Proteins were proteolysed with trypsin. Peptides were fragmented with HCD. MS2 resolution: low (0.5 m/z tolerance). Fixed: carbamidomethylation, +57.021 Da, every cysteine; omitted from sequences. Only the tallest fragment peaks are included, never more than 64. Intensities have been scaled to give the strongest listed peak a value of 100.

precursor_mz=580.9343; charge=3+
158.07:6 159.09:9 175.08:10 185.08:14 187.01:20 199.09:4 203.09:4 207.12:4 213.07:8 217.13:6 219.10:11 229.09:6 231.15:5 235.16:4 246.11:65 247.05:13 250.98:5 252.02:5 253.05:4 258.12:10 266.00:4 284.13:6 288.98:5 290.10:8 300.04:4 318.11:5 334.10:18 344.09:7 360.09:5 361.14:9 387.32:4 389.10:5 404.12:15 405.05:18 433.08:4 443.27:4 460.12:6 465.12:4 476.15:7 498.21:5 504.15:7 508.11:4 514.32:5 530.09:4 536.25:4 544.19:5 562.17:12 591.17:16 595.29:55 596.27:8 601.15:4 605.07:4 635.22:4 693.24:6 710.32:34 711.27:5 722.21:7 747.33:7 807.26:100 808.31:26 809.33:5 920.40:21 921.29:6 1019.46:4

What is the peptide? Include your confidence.
DAFAADMVLPDSFDAR, probability 99%

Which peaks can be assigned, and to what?
m/z 158.07: y1-17
m/z 159.09: a2
m/z 175.08: y1
m/z 187.01: b2
m/z 229.09: y2-17
m/z 246.11: y2
m/z 334.10: b3
m/z 344.09: y3-17
m/z 361.14: y3
m/z 404.12: y7^2
m/z 405.05: b4
m/z 476.15: b5
m/z 508.11: y4
m/z 591.17: b6
m/z 595.29: y5
m/z 596.27: y5 isotope
m/z 693.24: y6-17
m/z 710.32: y6
m/z 711.27: y6 isotope
m/z 722.21: b7
m/z 807.26: y7
m/z 808.31: y7 isotope
m/z 920.40: y8
m/z 921.29: y8 isotope
m/z 1019.46: y9

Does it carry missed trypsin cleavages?
Missed cleavages: none.

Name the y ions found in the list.
y1, y2, y3, y4, y5, y6, y7, y8 and y9.

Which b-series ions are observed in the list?
b2, b3, b4, b5, b6 and b7.

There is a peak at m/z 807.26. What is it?
It is y7 at m/z 807.26: the last 7 residues (PDSFDAR), charge 1+.